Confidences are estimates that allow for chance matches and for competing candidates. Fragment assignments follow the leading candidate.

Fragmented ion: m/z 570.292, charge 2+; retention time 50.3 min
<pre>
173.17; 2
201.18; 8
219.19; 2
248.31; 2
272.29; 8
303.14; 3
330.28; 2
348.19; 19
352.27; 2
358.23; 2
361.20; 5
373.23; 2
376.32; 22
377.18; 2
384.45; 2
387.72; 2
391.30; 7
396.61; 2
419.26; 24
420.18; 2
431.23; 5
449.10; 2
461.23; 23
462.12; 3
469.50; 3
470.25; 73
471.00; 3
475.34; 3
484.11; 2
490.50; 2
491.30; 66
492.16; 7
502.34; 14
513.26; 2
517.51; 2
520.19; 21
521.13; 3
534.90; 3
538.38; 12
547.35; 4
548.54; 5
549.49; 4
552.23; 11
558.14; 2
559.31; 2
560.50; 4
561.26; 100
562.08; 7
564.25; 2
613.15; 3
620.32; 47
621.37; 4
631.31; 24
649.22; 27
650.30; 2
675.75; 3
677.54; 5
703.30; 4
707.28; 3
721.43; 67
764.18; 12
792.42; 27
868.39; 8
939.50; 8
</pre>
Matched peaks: 376.32 y1, 491.30 y2, 620.32 y3, 721.43 y4, 361.20 y4(2+), 792.42 y5, 939.50 y6, 470.25 y6(2+), 534.90 y7(2+), 201.18 b2, 348.19 b3, 419.26 b4, 520.19 b5, 649.22 b6, 764.18 b7, 358.23 y1-18, 703.30 y4-18, 461.23 y6-18(2+), 502.34 b5-18, 631.31 b6-18, 173.17 a2, 561.26 precursor-18(2+), 377.18 y1 iso1, 420.18 b4 iso1, 492.16 y2 iso1, 521.13 b5 iso1, 650.30 b6 iso1
Putative peptide: AEFATEDK(+229.16)
Estimated confidence: near certain
Formula: C47[13C]4H79N10[15N]O18
Share of listed intensity explained: 82%
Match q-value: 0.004
Protein: 4-alpha-glucanotransferase (PAPYR_1866, A0ABQ8UTR8)
Position in protein: 714-721
Species: Paratrimastix pyriformis

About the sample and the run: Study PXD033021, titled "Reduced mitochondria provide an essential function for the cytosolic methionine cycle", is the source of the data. The sample originates from Paratrimastix pyriformis. Peptides were produced with trypsin as the protease. Run on Orbitrap Fusion, fragmented with CID. Low-resolution MS/MS; allow 0.5 m/z on fragment masses.